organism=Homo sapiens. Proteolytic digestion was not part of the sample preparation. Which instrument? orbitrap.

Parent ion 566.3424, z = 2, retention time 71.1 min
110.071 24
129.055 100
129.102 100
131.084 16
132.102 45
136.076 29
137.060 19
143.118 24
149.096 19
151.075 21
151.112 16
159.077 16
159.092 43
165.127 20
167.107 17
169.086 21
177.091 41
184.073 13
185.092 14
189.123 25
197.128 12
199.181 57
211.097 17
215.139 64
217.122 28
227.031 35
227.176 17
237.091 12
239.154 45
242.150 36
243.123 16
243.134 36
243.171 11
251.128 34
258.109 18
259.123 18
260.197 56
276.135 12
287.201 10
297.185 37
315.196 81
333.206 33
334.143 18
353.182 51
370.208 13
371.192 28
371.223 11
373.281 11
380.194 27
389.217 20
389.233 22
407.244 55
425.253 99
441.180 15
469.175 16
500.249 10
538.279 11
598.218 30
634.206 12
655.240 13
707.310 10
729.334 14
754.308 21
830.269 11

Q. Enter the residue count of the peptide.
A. 9 amino acid residues.

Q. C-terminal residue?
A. Leucine or isoleucine, symbol L/I.

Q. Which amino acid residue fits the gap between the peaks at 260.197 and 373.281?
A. Gap 113.084: leucine or isoleucine (L/I), residue mass 113.084.

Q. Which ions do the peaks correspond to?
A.
mz,ion
132.102,y1
260.197,y2
373.281,y3
243.134,b2
371.192,b3
243.171,y2-17
353.182,b3-18
215.139,a2

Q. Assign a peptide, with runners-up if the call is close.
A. IEQIQFIKL (0.95)

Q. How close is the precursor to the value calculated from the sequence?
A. +0.3 ppm, based on a calculated m/z of 566.3422.

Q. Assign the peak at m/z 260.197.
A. For m/z 260.197, the assignment is y2: the last 2 residues (KL), charge 1+.

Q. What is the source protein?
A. Hepatocyte nuclear factor 4-alpha (HNF4A, P41235), residues 352 to 360.